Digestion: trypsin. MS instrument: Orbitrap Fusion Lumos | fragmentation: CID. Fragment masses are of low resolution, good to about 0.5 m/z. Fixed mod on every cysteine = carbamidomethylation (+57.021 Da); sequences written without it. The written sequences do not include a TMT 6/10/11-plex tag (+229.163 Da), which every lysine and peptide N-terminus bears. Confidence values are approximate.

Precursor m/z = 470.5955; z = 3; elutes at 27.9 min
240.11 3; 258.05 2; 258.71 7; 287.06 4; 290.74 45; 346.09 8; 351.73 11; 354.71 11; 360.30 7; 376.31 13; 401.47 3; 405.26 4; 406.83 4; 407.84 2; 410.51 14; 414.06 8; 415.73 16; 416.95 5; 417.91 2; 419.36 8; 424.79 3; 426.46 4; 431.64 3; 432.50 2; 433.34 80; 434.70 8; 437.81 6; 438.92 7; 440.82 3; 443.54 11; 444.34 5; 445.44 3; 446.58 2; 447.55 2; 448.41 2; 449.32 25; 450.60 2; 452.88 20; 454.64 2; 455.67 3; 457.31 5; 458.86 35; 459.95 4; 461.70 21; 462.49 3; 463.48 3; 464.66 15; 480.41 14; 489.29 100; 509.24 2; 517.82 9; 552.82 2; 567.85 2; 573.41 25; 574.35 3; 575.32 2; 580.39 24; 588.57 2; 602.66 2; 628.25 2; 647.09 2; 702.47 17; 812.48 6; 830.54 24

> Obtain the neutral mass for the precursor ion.
With 1.00728 as the proton mass, (m/z − 1.00728) × 3 = 1408.765 Da.

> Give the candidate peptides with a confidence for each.
TLEEQM[Oxidation]GK [very high, 99%]

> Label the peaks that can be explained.
290.74	y3(2+)
351.73	b4(2+)
354.71	y4(2+)
376.31	y1
415.73	b5(2+)
419.36	y5(2+)
433.34	y2
464.66	prec-H2O(3+)
480.41	b6-H2O(2+)
489.29	b6(2+)
517.82	b7(2+)
573.41	b3
574.35	b3 iso1
580.39	y3
702.47	b4
812.48	b5-H2O
830.54	b5

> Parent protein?
Small subunit processome component 20 homolog (UTP20, O75691), residues 1690 to 1697.

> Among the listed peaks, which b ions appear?
b3, b4, b5, b6 and b7.